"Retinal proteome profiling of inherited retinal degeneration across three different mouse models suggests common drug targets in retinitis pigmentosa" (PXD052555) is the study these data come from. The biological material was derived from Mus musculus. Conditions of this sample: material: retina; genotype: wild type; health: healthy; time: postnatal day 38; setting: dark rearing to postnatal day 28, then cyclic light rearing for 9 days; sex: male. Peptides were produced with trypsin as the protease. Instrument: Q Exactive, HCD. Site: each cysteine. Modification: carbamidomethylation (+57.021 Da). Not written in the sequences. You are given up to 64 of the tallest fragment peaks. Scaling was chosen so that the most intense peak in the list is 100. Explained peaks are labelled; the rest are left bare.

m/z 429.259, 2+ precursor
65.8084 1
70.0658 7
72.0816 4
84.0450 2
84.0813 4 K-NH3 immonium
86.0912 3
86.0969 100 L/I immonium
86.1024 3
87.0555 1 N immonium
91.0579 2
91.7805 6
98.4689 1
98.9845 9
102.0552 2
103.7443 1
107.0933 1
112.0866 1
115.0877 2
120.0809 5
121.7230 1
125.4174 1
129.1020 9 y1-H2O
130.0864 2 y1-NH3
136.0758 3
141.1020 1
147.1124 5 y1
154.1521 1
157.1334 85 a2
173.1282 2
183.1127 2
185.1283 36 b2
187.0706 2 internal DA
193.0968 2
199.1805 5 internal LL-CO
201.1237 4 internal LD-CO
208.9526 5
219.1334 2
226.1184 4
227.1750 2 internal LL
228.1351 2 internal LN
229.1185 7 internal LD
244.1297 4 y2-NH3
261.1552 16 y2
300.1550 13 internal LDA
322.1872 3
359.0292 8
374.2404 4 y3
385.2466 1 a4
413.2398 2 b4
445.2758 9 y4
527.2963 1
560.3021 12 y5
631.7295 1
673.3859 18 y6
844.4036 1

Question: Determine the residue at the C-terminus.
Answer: Lysine, i.e. K.

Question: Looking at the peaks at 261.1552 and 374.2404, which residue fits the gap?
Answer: The residue matching the gap of 113.0852 is leucine or isoleucine (L/I), residue mass 113.0841.

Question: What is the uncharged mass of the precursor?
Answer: 856.503 Da. Working: subtract the proton mass 1.00728 from the m/z, then multiply by 2.

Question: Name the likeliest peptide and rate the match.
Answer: ALLDALNK (almost certain, 99%)